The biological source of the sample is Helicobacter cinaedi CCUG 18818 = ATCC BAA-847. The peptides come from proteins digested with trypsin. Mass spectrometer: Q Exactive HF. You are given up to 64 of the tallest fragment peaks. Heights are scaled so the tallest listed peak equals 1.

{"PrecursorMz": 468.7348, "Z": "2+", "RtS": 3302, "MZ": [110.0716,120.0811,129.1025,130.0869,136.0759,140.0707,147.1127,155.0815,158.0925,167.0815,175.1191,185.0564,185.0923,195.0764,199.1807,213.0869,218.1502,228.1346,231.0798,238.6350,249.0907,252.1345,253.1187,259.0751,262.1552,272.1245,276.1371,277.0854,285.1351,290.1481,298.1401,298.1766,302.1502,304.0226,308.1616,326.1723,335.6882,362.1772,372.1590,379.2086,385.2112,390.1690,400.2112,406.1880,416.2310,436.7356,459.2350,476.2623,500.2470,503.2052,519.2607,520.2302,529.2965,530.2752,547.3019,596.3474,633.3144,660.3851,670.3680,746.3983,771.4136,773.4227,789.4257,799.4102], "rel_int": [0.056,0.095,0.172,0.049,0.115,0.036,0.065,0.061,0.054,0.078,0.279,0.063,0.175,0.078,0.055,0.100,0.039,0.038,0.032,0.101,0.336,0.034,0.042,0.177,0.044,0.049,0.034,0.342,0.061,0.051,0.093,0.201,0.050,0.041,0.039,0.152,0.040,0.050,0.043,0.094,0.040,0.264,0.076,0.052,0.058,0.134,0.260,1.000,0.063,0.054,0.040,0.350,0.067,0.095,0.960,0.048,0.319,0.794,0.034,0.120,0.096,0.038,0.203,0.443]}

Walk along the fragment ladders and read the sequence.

Charge 2+ and m/z 468.7348 put the neutral mass of the precursor at 935.455 Da.

y series read C-terminus first; origin at water plus a proton (19.018):
y1 175.1191: +156.1013 = R
y3 379.2086: +204.0895 = a gap that could be F + G
y4 476.2623: +97.0537 = P
y5 547.3019: +71.0396 = A
y6 660.3851: +113.0832 = L/I
y7 789.4257: +129.0406 = E
Delta (MH+ - last y): 147.04 = M(+15.99)

b ladder as read from the N-terminus, with a proton (1.007) as the base:
b2 277.0854: +276.0781 = a gap that could be E + M(+15.99)
b3 390.1690: +113.0836 = L/I

The steps fix M[Oxidation]ELAP[204.0895]R, where a mass stands for residues that they leave open. I and L are not distinguished.

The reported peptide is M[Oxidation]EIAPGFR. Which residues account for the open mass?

204.0895: GF, 204.090 by calculation
Whole peptide: calculated 935.453 Da, measured 935.455.

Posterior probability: 99%
Peak annotations: {"120.0811": "imm F", "155.0815": "int(PG)", "158.0925": "y1-NH3", "175.1191": "y1", "213.0869": "b2-CH4SO", "238.6350": "y4^2+", "249.0907": "a2", "259.0751": "b2-H2O", "277.0854": "b2", "302.1502": "int(PGF)", "326.1723": "b3-CH4SO", "362.1772": "a3", "372.1590": "b3-H2O", "379.2086": "y3", "390.1690": "b3", "436.7356": "precursor-CH4SO^2+", "459.2350": "y4-NH3", "476.2623": "y4", "530.2752": "y5-NH3", "547.3019": "y5", "660.3851": "y6", "771.4136": "y7-H2O", "789.4257": "y7"}